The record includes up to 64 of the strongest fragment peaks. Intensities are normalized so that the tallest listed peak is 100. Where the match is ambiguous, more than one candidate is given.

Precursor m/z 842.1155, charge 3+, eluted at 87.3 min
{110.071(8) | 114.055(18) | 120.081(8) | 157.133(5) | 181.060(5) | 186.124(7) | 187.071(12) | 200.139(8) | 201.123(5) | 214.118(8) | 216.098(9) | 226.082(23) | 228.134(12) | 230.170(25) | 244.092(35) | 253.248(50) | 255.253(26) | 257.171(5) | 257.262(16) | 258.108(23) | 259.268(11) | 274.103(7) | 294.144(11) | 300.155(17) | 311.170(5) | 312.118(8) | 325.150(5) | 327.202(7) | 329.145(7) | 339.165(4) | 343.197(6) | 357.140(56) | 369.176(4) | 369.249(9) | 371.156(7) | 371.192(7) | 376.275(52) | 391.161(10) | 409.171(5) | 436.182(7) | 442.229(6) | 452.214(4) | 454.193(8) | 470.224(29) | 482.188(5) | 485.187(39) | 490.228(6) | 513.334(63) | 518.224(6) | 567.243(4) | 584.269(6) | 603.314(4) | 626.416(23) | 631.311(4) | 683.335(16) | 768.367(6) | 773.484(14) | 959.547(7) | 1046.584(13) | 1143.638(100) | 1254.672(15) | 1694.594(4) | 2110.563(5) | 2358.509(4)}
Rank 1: (+42.01)-AENLNVLADALSQPSGEFLHK(+229.16)
Probability correct: 99%
Elemental formula: C109[13C]4H179N28[15N]O36; Mass error: +3.0 ppm; Share of listed intensity explained: 72%; Bond coverage: 12 of 20; Taxon: Pisum sativum
Assignments:
mz,ion
110.071,Imm-H
114.055,b1
120.081,Imm-F
186.124,int. NV-CO
187.071,int. AD
200.139,int. NL-CO
201.123,int. LS
214.118,int. NV
216.098,int. SQ
226.082,int. EN-H2O
228.134,int. NL
230.170,cleaved tag
244.092,int. EN
257.171,y2 2+
258.108,int. ADA
274.103,int. SGE
300.155,int. LAD
327.202,int. LNV
329.145,a3
357.140,b3
371.156,int. PSGE
371.192,int. LADA
376.275,y1
442.229,a4
452.214,b4-H2O
470.224,b4
513.334,y2
518.224,int. PSGEF
567.243,b5-NH3
584.269,b5
626.416,y3
631.311,int. PSGEFL
683.335,b6
773.484,y4
959.547,y6
1046.584,y7
1143.638,y8
1254.672,y9-NH3

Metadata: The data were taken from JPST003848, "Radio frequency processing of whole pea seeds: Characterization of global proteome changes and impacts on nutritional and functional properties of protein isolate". The analysed material came from Lathyrus oleraceus subsp. oleraceus. Experimental condition: material: seed protein isolate. The proteins underwent trypsin digestion. The data come from Q Exactive.